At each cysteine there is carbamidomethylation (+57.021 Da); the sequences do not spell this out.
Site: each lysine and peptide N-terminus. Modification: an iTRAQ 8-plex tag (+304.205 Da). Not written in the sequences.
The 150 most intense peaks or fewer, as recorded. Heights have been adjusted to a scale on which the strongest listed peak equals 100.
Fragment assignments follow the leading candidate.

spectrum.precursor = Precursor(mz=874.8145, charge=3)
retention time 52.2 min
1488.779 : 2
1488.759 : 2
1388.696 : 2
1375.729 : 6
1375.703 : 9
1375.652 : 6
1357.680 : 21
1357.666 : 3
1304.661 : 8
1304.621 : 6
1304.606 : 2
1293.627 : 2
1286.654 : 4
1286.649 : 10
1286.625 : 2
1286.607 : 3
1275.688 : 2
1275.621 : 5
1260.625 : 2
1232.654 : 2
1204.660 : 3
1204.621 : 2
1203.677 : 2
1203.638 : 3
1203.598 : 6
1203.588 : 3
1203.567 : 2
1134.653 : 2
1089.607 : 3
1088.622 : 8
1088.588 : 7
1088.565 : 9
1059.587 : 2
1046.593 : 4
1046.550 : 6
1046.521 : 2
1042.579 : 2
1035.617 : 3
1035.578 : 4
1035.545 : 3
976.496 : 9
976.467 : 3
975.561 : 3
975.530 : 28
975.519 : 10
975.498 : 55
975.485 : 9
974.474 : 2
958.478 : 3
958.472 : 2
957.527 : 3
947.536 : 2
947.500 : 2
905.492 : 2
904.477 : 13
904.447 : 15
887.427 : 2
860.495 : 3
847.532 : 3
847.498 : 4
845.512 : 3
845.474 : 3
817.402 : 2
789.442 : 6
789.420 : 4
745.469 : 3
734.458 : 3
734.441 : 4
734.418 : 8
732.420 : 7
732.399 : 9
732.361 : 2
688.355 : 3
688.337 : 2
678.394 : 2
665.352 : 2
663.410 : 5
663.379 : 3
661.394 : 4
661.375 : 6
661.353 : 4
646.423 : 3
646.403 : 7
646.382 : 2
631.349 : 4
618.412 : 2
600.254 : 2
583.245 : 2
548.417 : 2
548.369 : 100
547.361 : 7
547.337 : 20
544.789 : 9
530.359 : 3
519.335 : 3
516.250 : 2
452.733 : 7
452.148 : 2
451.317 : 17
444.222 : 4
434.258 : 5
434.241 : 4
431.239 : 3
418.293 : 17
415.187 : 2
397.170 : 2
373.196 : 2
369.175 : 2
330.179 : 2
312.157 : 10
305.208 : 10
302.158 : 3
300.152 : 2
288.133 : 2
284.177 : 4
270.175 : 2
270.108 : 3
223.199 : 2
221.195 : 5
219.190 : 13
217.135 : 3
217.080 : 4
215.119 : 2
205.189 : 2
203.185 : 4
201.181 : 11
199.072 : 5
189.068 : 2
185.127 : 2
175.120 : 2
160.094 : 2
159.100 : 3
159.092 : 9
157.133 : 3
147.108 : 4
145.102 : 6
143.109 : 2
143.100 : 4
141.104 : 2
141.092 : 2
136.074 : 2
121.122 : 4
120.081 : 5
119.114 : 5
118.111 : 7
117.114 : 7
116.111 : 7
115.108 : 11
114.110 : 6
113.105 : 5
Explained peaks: 451.32 y(1) +K, 548.37 y(2) +P, 663.41 y(3) +D, 734.44 y(4) +A, 847.53 y(5) +L, 1035.58 y(7) +GM, 1134.65 y(8) +V, 418.29 b(1) +L, 547.34 b(2) +E, 661.38 b(3) +N, 789.44 b(4) +Q, 904.48 b(5) +D, 975.50 b(6) +A, 1088.59 b(7) +I, 1203.60 b(8) +D, 1304.66 b(9) +T, 1375.70 b(10) +A, 1488.78 b(11) +I, 530.36 y(2)-H2O, 646.38 y(3)-NH3, 887.43 b(5)-NH3, 958.48 b(6)-NH3, 1286.65 b(9)-H2O, 1357.68 b(10)-H2O, 519.34 a(2), 157.13 int AI-CO, 185.13 int AI, 189.07 int GM, 199.07 int DT-H2O, 217.08 int DT, 300.15 int DAI, 113.11 reporter, 114.11 reporter, 115.11 reporter, 116.11 reporter, 117.11 reporter, 118.11 reporter, 119.11 reporter, 121.12 reporter
Top candidate: LENQDAIDTAIVGMLADPK
Confidence in the match: secure
Next best: nothing close
PTMs: only the fixed ones
Theoretical neutral mass: 2621.4196 Da
Explained intensity: 45%
Bond coverage: 17 of 18
Observed mass: 2621.422 Da
Residues whose order the peaks leave open: G13-M14

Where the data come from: The sample was obtained from Arachis hypogaea. Sample conditions: run type: fraction series; material: shell; extract: high-pH reversed-phase peptide fraction; itraq channels: mixed treatment conditions. The protein sample was treated with trypsin for digestion. Data were collected on TripleTOF 5600.